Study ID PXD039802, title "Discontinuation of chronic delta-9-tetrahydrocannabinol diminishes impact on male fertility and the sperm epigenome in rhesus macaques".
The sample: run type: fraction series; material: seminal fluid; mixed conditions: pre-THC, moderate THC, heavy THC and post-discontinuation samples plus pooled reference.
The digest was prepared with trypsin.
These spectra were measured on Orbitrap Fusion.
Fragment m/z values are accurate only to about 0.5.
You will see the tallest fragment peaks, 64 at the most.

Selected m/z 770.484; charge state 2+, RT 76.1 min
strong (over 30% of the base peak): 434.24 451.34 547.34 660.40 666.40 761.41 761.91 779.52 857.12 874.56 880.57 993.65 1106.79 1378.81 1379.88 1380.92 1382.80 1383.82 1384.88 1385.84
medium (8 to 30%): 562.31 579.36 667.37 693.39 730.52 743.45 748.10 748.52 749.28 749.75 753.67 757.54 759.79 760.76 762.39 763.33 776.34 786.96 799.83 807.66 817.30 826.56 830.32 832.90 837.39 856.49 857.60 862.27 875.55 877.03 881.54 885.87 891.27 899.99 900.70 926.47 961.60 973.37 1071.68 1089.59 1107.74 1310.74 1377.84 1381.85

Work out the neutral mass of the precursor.
1538.953 Da, obtained as 2 × (m/z − 1.00728).

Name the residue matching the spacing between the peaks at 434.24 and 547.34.
The peaks are 113.10 apart, matching leucine or isoleucine (L/I) with residue mass 113.08.

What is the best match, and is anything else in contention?
[+304.2071]-ELLTLSQK[+304.2071], confident, 99%

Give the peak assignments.
434.24 b1 | 451.34 y1 | 547.34 b2 | 579.36 y2 | 660.40 b3 | 666.40 y3 | 667.37 y3 isotope | 743.45 b4-H2O | 779.52 y4 | 856.49 b5-H2O | 874.56 b5 | 875.55 b5 isotope | 880.57 y5 | 881.54 y5 isotope | 961.60 b6 | 993.65 y6 | 1071.68 b7-H2O | 1089.59 b7 | 1106.79 y7 | 1107.74 y7 isotope